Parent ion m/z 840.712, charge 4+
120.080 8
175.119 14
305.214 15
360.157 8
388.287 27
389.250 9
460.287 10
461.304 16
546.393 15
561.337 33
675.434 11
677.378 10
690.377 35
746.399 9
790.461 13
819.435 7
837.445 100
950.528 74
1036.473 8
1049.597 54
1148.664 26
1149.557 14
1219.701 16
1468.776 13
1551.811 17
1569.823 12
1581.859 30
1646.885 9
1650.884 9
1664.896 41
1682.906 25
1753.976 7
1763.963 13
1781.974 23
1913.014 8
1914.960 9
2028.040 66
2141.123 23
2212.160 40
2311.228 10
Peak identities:
- 120.080: imm(F)
- 175.119: y1
- 305.214: intact tag
- 360.157: int. MDL
- 389.250: y3
- 460.287: y4
- 546.393: b2
- 561.337: y5
- 675.434: b3
- 677.378: int. K[TMTpro]ED
- 690.377: y6
- 790.461: b4
- 819.435: y7-H2O
- 837.445: y7
- 950.528: y8
- 1049.597: y9
- 1148.664: y10
- 1149.557: b7
- 1219.701: y11
- 1581.859: b8
- 1664.896: b9-H2O
- 1682.906: b9
- 1753.976: a10
- 1763.963: b10-H2O
- 1781.974: b10
- 1913.014: b11
- 2028.040: b12
- 2141.123: b13
- 2212.160: b14
- 2311.228: b15
Possible identities:
1. IK[TMTpro]EDEDDK[TMTpro]TVMDLAVVLFETATLR | 98%
PTMs: a TMTpro tag on K2 and a TMTpro tag on K8; Elemental formula: C136[13C]14H249N31[15N]4O48S; Calculated monoisotopic mass: 3358.8191 Da; Matched intensity: 86%; Protein: Endoplasmin (Hsp90b1, P08113); Protein positions: 701-724; Taxon: Mus musculus; Neutral mass: 3358.819 Da; Residues the ladder does not order: I1-K2, E5-D7, T22-L23

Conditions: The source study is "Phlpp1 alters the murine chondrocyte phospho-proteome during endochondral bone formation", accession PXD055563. Sample: Mus musculus. Conditions of this sample: material: chondrocytes; extract: total protein (unenriched); fraction: 10. Digestion protease: trypsin. Instrument = Orbitrap Fusion Lumos.